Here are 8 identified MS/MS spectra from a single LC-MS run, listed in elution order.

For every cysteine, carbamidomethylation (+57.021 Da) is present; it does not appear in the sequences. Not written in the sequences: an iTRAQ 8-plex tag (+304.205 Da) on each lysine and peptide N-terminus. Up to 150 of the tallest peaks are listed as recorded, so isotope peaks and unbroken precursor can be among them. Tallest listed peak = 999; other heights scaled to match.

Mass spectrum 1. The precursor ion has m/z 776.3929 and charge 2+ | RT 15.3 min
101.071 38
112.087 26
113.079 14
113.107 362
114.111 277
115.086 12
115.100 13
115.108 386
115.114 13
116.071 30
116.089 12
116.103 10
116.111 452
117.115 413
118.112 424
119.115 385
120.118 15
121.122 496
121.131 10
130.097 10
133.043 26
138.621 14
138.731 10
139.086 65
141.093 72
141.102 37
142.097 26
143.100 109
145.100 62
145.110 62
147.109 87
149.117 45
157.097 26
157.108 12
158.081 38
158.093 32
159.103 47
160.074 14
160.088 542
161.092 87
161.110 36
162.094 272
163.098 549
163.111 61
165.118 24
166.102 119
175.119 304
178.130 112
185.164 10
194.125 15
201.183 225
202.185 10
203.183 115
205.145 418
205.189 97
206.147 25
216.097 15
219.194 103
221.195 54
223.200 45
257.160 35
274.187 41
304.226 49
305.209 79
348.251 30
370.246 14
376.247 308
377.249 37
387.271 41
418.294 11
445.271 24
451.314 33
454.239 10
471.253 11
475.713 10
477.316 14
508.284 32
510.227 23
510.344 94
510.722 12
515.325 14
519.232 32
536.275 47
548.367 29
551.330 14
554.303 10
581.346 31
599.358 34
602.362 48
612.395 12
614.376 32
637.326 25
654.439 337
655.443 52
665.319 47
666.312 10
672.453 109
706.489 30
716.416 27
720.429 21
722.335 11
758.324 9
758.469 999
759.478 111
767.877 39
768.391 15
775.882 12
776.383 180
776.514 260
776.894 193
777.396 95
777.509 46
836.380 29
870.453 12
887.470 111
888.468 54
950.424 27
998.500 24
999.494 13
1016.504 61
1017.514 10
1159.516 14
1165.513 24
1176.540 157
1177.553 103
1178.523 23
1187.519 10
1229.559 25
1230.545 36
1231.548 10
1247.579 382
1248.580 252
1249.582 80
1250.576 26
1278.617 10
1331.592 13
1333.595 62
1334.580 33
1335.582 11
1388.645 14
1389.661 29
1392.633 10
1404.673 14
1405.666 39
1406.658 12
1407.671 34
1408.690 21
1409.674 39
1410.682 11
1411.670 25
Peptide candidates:
1. ACEGNNSQLVR 0.99
Monoisotopic mass: 1550.7778 Da; Explained intensity: 40%; From protein: Ankyrin repeat domain-containing protein 50 (MAE_44620, B0JTI1); Residues the ladder does not order: none
Labelled peaks:
y(1) +R	175.12
y(2) +V	274.19
y(3) +L	387.27
y(4) +Q	515.33
y(5) +S	602.36
y(6) +N	716.42
y(8) +GN	887.47
y(9) +E	1016.50
y(10) +C	1176.54
b(1) +A	376.25
b(2) +C	536.28
b(3) +E	665.32
b(4) +G	722.34
b(5) +N	836.38
b(6) +N	950.42
b(8) +SQ	1165.51
b(9) +L	1278.62
y(1)-18	157.11
y(1)-17	158.09
y(2)-17	257.16
y(3)-17	370.25
y(8)-17	870.45
y(9)-18	998.50
y(10)-17	1159.52
a(1)	348.25
a(2)	508.28
a(3)	637.33
parent-17^2	767.88
imm. Q	101.07
imm. R-17	112.09
imm. C(cam)	133.04
whole tag	305.21
tag reporter	113.11
tag reporter	114.11
tag reporter	115.11
tag reporter	115.11
tag reporter	116.10
tag reporter	116.11
tag reporter	117.12
tag reporter	118.11
tag reporter	119.12
tag reporter	120.12
tag reporter	121.12
b(1) 13C	377.25
y(8) 13C	888.47
y(9)-18 13C	999.49
y(9) 13C	1017.51
y(10) 13C	1177.55

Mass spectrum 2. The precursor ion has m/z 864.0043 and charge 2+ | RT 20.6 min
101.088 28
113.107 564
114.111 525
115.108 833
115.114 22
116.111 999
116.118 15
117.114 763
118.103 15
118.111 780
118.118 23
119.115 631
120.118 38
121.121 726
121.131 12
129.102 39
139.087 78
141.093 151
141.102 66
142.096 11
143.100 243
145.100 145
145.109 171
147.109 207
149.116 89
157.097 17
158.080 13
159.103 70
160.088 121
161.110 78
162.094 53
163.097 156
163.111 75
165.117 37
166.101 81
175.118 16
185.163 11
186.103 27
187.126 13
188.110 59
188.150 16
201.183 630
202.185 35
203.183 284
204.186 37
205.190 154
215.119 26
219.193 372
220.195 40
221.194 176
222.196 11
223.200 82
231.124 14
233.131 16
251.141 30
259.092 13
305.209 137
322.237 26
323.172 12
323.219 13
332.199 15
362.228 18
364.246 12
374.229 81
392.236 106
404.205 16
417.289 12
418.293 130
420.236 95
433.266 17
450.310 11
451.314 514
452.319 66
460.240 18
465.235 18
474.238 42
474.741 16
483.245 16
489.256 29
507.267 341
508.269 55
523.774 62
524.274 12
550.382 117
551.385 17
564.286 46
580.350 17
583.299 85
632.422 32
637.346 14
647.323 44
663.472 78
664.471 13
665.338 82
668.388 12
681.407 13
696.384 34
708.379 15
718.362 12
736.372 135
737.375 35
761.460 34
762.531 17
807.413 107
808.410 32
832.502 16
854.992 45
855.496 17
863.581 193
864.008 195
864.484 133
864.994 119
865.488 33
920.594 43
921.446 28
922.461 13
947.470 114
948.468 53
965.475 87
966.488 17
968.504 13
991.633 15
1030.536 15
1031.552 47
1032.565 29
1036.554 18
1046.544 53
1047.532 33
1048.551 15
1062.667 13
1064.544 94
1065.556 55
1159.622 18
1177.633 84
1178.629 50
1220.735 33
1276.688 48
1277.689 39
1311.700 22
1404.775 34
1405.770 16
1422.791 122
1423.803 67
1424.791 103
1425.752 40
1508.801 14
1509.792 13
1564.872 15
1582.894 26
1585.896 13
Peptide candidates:
1. SDGTAAGTVLVK 0.99
Monoisotopic mass: 1726.0086 Da; Explained intensity: 60%; From protein: Hyalin repeat protein (MAE_61060, B0JK74); Residues the ladder does not order: G7-T8
Labelled peaks:
y(1) +K	451.31
y(2) +V	550.38
y(3) +L	663.47
y(4) +V	762.53
y(6) +GT	920.59
y(7) +A	991.63
y(8) +A	1062.67
y(10) +GT	1220.74
y(11)^2 +D	668.39
b(1) +S	392.24
b(2) +D	507.27
b(3) +G	564.29
b(4) +T	665.34
b(5) +A	736.37
b(6) +A	807.41
b(8) +GT	965.48
b(9) +V	1064.54
b(10) +L	1177.63
b(11) +V	1276.69
b(2)-18	489.26
b(4)-18	647.32
b(5)-18	718.36
b(8)-18	947.47
b(9)-18	1046.54
b(10)-18	1159.62
a(1)	364.25
a(5)	708.38
a(9)	1036.55
parent-18^2	854.99
parent^2	864.01
whole tag	305.21
tag reporter	113.11
tag reporter	114.11
tag reporter	115.11
tag reporter	115.11
tag reporter	116.11
tag reporter	116.12
tag reporter	117.11
tag reporter	118.10
tag reporter	118.11
tag reporter	118.12
tag reporter	119.12
tag reporter	120.12
tag reporter	121.12
y(1) 13C	452.32
b(2) 13C	508.27
y(2) 13C	551.39
y(3) 13C	664.47
b(5) 13C	737.38
b(6) 13C	808.41
parent-18^2 13C	855.50
b(8)-18 13C	948.47
b(9) 13C	1065.56
b(10) 13C	1178.63
b(11) 13C	1277.69

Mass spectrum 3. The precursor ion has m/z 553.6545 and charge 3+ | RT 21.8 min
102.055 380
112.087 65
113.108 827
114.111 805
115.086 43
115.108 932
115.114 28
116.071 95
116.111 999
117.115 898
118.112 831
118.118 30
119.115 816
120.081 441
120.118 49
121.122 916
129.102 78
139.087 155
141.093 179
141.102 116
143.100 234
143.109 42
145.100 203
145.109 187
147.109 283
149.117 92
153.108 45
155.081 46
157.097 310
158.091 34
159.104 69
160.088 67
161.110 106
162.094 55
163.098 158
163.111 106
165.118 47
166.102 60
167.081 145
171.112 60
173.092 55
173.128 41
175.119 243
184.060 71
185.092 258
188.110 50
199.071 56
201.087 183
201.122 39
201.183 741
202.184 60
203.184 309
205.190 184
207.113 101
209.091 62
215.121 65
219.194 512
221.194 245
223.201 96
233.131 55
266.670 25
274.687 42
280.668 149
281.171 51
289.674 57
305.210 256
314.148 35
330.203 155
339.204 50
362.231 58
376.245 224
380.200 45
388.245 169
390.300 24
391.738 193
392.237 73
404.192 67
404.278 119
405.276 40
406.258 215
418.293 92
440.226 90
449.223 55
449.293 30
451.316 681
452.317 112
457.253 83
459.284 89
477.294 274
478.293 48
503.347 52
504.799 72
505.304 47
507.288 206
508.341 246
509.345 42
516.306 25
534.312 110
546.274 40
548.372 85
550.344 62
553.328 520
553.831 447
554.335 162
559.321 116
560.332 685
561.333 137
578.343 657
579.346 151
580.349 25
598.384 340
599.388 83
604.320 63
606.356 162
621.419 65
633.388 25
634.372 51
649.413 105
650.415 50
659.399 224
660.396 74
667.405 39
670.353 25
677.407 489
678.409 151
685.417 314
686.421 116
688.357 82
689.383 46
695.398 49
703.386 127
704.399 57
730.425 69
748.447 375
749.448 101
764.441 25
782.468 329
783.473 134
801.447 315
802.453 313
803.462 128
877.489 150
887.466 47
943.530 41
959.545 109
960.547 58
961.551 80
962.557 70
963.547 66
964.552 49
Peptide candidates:
1. TATVAEPSFK 0.99
Monoisotopic mass: 1657.9500 Da; Explained intensity: 52%; From protein: Carboxysome assembly protein CcmM (ccmM, B0JVM0); Residues the ladder does not order: none
Labelled peaks:
y(1) +K	451.32
y(2) +F	598.38
y(3) +S	685.42
y(4) +P	782.47
y(4)^2	391.74
b(1) +T	406.26
b(2) +A	477.29
b(3) +T	578.34
b(4) +V	677.41
b(5) +A	748.45
b(6) +E	877.49
y(3)-18	667.41
b(2)-18	459.28
b(3)-18	560.33
b(4)-18	659.40
a(3)	550.34
a(4)	649.41
imm. E	102.06
whole tag	305.21
tag reporter	113.11
tag reporter	114.11
tag reporter	115.11
tag reporter	115.11
tag reporter	116.11
tag reporter	117.12
tag reporter	118.11
tag reporter	118.12
tag reporter	119.12
tag reporter	120.12
tag reporter	121.12
y(4)^2 13C	392.24
y(1) 13C	452.32
b(2) 13C	478.29
b(3)-18 13C	561.33
b(3) 13C	579.35
b(3) 13C2	580.35
y(2) 13C	599.39
a(4) 13C	650.42
b(4)-18 13C	660.40
b(4) 13C	678.41
y(3) 13C	686.42
b(5) 13C	749.45
y(4) 13C	783.47

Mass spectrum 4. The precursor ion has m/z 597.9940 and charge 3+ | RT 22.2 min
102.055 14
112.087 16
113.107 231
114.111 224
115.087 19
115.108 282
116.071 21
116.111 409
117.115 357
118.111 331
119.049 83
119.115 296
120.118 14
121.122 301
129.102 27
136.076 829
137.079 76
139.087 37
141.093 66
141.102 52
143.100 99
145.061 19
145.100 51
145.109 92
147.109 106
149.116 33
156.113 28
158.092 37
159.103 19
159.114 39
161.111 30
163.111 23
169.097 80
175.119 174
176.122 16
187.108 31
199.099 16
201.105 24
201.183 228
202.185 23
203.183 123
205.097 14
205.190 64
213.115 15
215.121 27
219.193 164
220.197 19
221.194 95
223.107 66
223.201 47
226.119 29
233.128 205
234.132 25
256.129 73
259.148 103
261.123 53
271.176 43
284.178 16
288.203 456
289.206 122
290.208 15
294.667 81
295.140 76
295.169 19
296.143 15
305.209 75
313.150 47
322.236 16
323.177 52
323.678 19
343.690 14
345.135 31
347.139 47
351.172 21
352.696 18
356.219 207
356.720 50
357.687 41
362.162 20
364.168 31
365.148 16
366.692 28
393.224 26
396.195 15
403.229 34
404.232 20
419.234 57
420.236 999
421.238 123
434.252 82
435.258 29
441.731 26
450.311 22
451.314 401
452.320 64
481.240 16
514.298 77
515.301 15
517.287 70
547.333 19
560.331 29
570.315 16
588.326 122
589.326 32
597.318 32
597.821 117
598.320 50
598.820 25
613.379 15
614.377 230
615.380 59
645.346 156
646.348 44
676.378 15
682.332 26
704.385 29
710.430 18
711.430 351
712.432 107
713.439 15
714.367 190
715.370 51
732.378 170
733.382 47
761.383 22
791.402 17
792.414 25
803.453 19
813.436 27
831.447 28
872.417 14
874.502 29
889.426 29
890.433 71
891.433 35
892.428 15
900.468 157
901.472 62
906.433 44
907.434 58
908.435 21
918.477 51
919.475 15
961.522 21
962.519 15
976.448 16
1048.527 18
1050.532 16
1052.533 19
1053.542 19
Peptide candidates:
1. DPAGSVSYPYK 0.99
Monoisotopic mass: 1790.9664 Da; Explained intensity: 64%; From protein: Bicarbonate transport system substrate-binding protein (MAE_19990, B0JXJ4); Residues the ladder does not order: none
Labelled peaks:
y(1) +K	451.31
y(2) +Y	614.38
y(3) +P	711.43
y(3)^2	356.22
y(5) +SY	961.52
b(1) +D	420.24
b(2) +P	517.29
b(3) +A	588.33
b(4) +G	645.35
b(5) +S	732.38
b(6) +V	831.45
b(7) +S	918.48
b(3)-18	570.32
b(5)-18	714.37
b(6)-18	813.44
b(7)-18	900.47
a(3)	560.33
a(5)	704.39
a(6)	803.45
internal-PA-28	141.10
internal-GS	145.06
internal-PA	169.10
internal-SV	187.11
internal-PAG	226.12
internal-YP-28	233.13
internal-YP	261.12
internal-PAGS	313.15
imm. Y	136.08
whole tag	305.21
tag reporter	113.11
tag reporter	114.11
tag reporter	115.11
tag reporter	116.11
tag reporter	117.12
tag reporter	118.11
tag reporter	119.12
tag reporter	120.12
tag reporter	121.12
imm. Y 13C	137.08
internal-YP-28 13C	234.13
y(3)^2 13C	356.72
b(1) 13C	421.24
y(1) 13C	452.32
b(3) 13C	589.33
y(2) 13C	615.38
b(4) 13C	646.35
y(3) 13C	712.43
y(3) 13C2	713.44
b(5)-18 13C	715.37
b(5) 13C	733.38
b(7)-18 13C	901.47
b(7) 13C	919.48
y(5) 13C	962.52

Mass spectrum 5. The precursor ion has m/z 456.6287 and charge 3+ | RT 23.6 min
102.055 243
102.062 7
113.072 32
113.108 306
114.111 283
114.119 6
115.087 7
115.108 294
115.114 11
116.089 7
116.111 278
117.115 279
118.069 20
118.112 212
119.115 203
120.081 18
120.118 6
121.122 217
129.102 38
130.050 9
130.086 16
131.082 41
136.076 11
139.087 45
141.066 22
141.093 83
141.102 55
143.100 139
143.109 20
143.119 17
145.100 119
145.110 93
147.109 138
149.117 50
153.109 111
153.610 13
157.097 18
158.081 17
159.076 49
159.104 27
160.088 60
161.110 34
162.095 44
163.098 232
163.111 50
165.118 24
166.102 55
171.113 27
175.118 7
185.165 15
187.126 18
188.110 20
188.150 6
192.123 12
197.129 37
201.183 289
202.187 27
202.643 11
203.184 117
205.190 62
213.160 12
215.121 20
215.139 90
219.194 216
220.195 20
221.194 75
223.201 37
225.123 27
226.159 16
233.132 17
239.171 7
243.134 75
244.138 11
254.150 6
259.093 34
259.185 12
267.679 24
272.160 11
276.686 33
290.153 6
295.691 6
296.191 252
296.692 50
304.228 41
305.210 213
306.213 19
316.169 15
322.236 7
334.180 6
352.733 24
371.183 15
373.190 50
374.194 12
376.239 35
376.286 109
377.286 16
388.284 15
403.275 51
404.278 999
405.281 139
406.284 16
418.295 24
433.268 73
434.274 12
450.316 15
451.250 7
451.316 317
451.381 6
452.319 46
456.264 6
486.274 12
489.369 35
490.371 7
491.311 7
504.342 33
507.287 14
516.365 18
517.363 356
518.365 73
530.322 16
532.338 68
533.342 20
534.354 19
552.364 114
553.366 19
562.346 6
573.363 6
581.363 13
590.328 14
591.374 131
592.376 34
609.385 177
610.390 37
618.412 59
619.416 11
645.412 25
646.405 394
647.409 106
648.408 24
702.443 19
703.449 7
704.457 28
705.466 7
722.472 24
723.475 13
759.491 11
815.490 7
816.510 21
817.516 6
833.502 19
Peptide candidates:
1. VIELGTK 0.99
Monoisotopic mass: 1366.8645 Da; Explained intensity: 67%; From protein: Phycobiliprotein ApcE (apcE, B0JW16); Residues the ladder does not order: none
Labelled peaks:
y(1) +K	451.32
y(1)^2	226.16
y(2) +T	552.36
y(2)^2	276.69
y(3) +G	609.39
y(4) +L	722.47
b(1) +V	404.28
b(2) +I	517.36
b(3) +E	646.41
b(4) +L	759.49
b(5) +G	816.51
y(2)-18	534.35
y(2)-18^2	267.68
y(3)-18	591.37
y(3)-18^2	296.19
y(4)-18	704.46
y(4)-18^2	352.73
y(5)-18	833.50
a(1)	376.29
a(2)	489.37
a(3)	618.41
internal-GT-28	131.08
internal-GT-18	141.07
internal-LG-28	143.12
internal-GT	159.08
internal-LG	171.11
internal-IE-28	215.14
internal-IE-18	225.12
internal-IE	243.13
internal-LGT-18	254.15
internal-LGT	272.16
imm. E	102.06
whole tag	305.21
tag reporter	113.11
tag reporter	114.11
tag reporter	114.12
tag reporter	115.11
tag reporter	115.11
tag reporter	116.11
tag reporter	117.12
tag reporter	118.11
tag reporter	119.12
tag reporter	120.12
tag reporter	121.12
internal-IE 13C	244.14
y(3)-18^2 13C	296.69
whole tag 13C	306.21
a(1) 13C	377.29
b(1) 13C	405.28
b(1) 13C2	406.28
y(1) 13C	452.32
a(2) 13C	490.37
b(2) 13C	518.37
y(2) 13C	553.37
y(3)-18 13C	592.38
y(3) 13C	610.39
a(3) 13C	619.42
b(3) 13C	647.41
b(3) 13C2	648.41
y(4)-18 13C	705.47
y(4) 13C	723.48
b(5) 13C	817.52

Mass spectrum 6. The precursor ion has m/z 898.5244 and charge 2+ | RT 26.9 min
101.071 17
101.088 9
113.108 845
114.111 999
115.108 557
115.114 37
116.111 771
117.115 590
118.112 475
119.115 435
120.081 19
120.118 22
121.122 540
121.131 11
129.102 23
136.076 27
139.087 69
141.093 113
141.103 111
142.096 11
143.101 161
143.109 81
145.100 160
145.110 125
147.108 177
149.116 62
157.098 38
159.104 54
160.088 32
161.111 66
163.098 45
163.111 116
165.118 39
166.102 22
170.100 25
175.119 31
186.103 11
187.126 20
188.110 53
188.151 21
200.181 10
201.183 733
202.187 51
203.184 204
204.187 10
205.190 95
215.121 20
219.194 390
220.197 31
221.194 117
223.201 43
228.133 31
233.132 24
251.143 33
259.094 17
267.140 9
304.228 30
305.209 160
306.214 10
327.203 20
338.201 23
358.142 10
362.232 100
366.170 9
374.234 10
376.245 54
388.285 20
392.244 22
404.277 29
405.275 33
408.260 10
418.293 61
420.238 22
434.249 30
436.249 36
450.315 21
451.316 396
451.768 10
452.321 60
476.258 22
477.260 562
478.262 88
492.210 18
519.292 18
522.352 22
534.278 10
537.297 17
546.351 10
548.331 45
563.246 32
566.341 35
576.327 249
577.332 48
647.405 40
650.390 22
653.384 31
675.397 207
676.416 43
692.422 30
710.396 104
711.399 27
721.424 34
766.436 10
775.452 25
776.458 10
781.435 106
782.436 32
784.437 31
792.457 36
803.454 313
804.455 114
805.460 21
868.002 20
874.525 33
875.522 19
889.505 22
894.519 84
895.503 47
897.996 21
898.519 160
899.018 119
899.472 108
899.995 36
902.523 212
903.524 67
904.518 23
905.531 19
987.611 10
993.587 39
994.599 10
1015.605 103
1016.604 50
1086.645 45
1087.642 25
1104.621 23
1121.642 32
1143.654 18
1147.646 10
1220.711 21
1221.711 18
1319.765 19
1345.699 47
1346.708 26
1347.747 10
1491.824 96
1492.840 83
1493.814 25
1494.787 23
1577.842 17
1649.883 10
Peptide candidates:
1. GDVVQVIAGSDK 0.99
Monoisotopic mass: 1795.0301 Da; Explained intensity: 64%; From protein: Large ribosomal subunit protein uL24 (rplX, B0JHZ2); Residues the ladder does not order: none
Labelled peaks:
y(1) +K	451.32
y(2) +D	566.34
y(4) +GS	710.40
y(5) +A	781.44
y(6) +I	894.52
y(7) +V	993.59
y(8) +Q	1121.64
y(9) +V	1220.71
b(1) +G	362.23
b(2) +D	477.26
b(3) +V	576.33
b(4) +V	675.40
b(5) +Q	803.45
b(6) +V	902.52
b(7) +I	1015.61
b(8) +A	1086.65
b(9) +G	1143.65
y(8)-17	1104.62
a(3)	548.33
a(4)	647.41
a(6)	874.53
a(7)	987.61
parent-18^2	889.51
parent^2	898.52
internal-VVQ	327.20
imm. Q	101.07
whole tag	305.21
tag reporter	113.11
tag reporter	114.11
tag reporter	115.11
tag reporter	115.11
tag reporter	116.11
tag reporter	117.12
tag reporter	118.11
tag reporter	119.12
tag reporter	120.12
tag reporter	121.12
whole tag 13C	306.21
y(1) 13C	452.32
b(2) 13C	478.26
b(3) 13C	577.33
y(4) 13C	711.40
y(5) 13C	782.44
b(5) 13C	804.46
b(5) 13C2	805.46
a(6) 13C	875.52
parent^2 13C	899.02
b(6) 13C	903.52
y(7) 13C	994.60
b(7) 13C	1016.60
b(8) 13C	1087.64
y(9) 13C	1221.71

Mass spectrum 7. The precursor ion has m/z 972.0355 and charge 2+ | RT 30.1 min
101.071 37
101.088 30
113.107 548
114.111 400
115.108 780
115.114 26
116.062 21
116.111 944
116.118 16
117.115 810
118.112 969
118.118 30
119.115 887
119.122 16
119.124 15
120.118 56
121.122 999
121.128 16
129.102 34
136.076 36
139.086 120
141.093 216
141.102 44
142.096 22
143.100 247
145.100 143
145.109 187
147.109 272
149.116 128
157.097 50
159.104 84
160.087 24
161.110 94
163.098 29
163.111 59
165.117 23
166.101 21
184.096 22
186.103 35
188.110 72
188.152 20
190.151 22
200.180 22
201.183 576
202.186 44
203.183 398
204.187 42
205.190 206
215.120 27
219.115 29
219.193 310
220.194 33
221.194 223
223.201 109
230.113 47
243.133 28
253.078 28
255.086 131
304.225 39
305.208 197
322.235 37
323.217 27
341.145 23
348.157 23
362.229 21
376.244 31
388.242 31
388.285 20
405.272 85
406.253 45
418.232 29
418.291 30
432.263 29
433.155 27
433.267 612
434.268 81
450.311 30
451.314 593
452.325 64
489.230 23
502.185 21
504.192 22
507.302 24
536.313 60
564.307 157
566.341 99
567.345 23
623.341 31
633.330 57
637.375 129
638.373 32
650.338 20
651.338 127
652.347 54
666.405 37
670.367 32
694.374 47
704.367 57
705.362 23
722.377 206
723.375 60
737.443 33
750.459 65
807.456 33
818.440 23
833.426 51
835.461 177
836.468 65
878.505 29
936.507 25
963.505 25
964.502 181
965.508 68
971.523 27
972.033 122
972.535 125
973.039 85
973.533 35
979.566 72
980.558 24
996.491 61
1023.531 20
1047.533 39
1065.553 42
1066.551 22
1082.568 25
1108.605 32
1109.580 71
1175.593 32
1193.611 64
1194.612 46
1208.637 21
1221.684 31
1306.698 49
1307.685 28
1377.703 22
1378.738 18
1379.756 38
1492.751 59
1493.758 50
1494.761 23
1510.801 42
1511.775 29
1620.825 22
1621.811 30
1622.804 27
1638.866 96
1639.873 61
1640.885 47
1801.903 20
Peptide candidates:
1. QMSALETQLADK 0.99
Monoisotopic mass: 1942.0655 Da; Explained intensity: 65%; From protein: Chaperone protein ClpB (clpB1, B0JKF2); Residues the ladder does not order: none
Labelled peaks:
y(1) +K	451.31
y(2) +D	566.34
y(3) +A	637.38
y(4) +L	750.46
y(6) +TQ	979.57
y(7) +E	1108.61
y(8) +L	1221.68
y(10) +SA	1379.76
y(11) +M	1510.80
b(1) +Q	433.27
b(2) +M	564.31
b(3) +S	651.34
b(4) +A	722.38
b(5) +L	835.46
b(6) +E	964.50
b(7) +T	1065.55
b(8) +Q	1193.61
b(9) +L	1306.70
b(11) +AD	1492.75
b(3)-18	633.33
b(4)-18	704.37
b(5)-17	818.44
b(7)-18	1047.53
b(8)-18	1175.59
a(1)	405.27
a(2)	536.31
a(3)	623.34
a(6)	936.51
parent^2	972.03
imm. Q	101.07
whole tag	305.21
tag reporter	113.11
tag reporter	114.11
tag reporter	115.11
tag reporter	115.11
tag reporter	116.11
tag reporter	116.12
tag reporter	117.12
tag reporter	118.11
tag reporter	118.12
tag reporter	119.12
tag reporter	119.12
tag reporter	120.12
tag reporter	121.12
b(1) 13C	434.27
y(2) 13C	567.35
y(3) 13C	638.37
b(3) 13C	652.35
b(4) 13C	723.38
b(5) 13C	836.47
b(6) 13C	965.51
parent^2 13C	972.54
parent^2 13C2	973.04
parent^2 13C3	973.53
b(7) 13C	1066.55
b(8) 13C	1194.61
b(11) 13C	1493.76
b(11) 13C2	1494.76

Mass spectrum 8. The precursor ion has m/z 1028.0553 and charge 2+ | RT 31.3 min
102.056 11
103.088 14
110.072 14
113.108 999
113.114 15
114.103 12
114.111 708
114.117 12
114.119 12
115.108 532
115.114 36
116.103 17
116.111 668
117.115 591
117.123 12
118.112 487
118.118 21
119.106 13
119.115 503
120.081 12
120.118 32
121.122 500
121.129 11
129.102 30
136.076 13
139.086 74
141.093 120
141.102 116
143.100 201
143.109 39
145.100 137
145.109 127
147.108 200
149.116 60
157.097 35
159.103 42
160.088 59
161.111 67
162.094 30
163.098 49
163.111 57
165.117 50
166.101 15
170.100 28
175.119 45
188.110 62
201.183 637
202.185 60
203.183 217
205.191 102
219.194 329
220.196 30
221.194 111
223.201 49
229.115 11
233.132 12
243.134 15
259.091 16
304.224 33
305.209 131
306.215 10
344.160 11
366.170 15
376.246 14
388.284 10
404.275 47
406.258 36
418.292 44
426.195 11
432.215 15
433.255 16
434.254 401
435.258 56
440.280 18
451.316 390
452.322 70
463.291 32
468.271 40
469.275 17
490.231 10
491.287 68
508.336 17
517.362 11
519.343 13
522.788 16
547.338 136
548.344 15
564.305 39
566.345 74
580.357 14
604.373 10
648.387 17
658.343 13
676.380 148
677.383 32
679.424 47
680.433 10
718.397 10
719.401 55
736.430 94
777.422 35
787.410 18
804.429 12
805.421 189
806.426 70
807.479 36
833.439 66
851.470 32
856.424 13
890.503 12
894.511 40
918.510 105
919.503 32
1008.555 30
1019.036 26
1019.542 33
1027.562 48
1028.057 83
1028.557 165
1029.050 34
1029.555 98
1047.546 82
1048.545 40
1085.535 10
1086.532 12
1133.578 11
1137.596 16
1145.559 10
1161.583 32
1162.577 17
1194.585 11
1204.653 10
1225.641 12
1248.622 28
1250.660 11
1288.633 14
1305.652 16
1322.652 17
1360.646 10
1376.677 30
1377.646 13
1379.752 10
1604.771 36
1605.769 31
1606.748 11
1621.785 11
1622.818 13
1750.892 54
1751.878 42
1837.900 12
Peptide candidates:
1. ELEELENSGALDK 0.99
Monoisotopic mass: 2054.0993 Da; Explained intensity: 64%; From protein: Small ribosomal subunit protein uS2 (rpsB, B0JTL2); Residues the ladder does not order: none
Labelled peaks:
y(1) +K	451.32
y(2) +D	566.35
y(3) +L	679.42
y(5) +GA	807.48
y(6) +S	894.51
y(7) +N	1008.56
y(8) +E	1137.60
y(9) +L	1250.66
y(10) +E	1379.75
b(1) +E	434.25
b(2) +L	547.34
b(3) +E	676.38
b(4) +E	805.42
b(5) +L	918.51
b(6) +E	1047.55
b(7) +N	1161.58
b(8) +S	1248.62
b(9) +G	1305.65
b(10) +A	1376.68
b(12) +LD	1604.77
b(4)-18	787.41
b(9)-17	1288.63
a(1)	406.26
a(2)	519.34
a(3)	648.39
a(4)	777.42
a(5)	890.50
parent-18^2	1019.04
parent^2	1028.06
imm. E	102.06
whole tag	305.21
tag reporter	113.11
tag reporter	113.11
tag reporter	114.10
tag reporter	114.11
tag reporter	114.12
tag reporter	114.12
tag reporter	115.11
tag reporter	115.11
tag reporter	116.10
tag reporter	116.11
tag reporter	117.12
tag reporter	118.11
tag reporter	118.12
tag reporter	119.11
tag reporter	119.12
tag reporter	120.12
tag reporter	121.12
whole tag 13C	306.22
b(1) 13C	435.26
y(1) 13C	452.32
b(2) 13C	548.34
b(3) 13C	677.38
y(3) 13C	680.43
b(4) 13C	806.43
parent-18^2 13C	1019.54
parent^2 13C	1028.56
parent^2 13C2	1029.05
b(6) 13C	1048.55
b(7) 13C	1162.58
b(12) 13C	1605.77

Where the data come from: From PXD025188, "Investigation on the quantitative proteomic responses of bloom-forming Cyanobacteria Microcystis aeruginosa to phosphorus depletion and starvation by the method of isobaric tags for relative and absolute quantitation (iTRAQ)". Sampled organism(s): Microcystis aeruginosa. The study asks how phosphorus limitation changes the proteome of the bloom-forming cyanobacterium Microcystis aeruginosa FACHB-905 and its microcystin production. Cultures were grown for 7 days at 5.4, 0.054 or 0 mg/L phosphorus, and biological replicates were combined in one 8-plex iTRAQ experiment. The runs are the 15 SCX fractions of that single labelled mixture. Sample conditions: strain: FACHB-905; material: cells; medium: BG-11 with varied phosphorus; time: 7 days; mixed conditions: phosphorus 5.4 mg/L (2 replicates), 0.054 mg/L (3 replicates), 0 mg/L (3 replicates); fraction: SCX fraction 6. Enzyme: trypsin. Spectra from Q Exactive HF, fragmentation method HCD.